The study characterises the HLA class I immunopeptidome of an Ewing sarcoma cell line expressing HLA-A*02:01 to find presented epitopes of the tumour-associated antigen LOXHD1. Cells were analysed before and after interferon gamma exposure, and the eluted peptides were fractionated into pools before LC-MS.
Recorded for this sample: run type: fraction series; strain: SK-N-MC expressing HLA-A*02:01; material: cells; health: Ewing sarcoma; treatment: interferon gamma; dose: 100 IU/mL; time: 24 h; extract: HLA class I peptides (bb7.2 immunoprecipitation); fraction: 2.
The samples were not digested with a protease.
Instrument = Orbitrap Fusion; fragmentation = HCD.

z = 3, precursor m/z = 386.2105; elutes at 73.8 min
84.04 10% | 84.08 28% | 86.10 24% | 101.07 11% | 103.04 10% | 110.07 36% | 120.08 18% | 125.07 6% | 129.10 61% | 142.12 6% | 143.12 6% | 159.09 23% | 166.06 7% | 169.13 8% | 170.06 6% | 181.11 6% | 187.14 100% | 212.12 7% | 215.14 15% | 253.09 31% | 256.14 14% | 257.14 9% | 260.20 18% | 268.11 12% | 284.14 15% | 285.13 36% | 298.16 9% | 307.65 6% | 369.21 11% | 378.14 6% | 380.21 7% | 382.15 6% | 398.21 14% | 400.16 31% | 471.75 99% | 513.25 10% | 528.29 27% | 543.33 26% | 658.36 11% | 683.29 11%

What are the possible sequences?
TLFHDPWKL
Certainty: near certain

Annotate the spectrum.
260.20: y(2), 543.33: y(4), 658.36: y(5), 398.21: y(6)²⁺, 471.75: y(7)²⁺, 528.29: y(8)²⁺, 215.14: b(2), 307.65: b(5)²⁺, 187.14: a(2), 380.21: prec-H2O³⁺, 253.09: internal HD, 256.14: internal PW-CO, 257.14: internal FH-CO, 284.14: internal PW, 285.13: internal FH, 400.16: internal FHD, 513.25: internal LFHD, 84.08: imm(K-NH3), 86.10: imm(L/I), 110.07: imm(H), 120.08: imm(F), 159.09: imm(W)

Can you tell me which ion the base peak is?
That's a(2) at m/z 187.14, in other words the first 2 residues (TL), charge 1+, minus CO.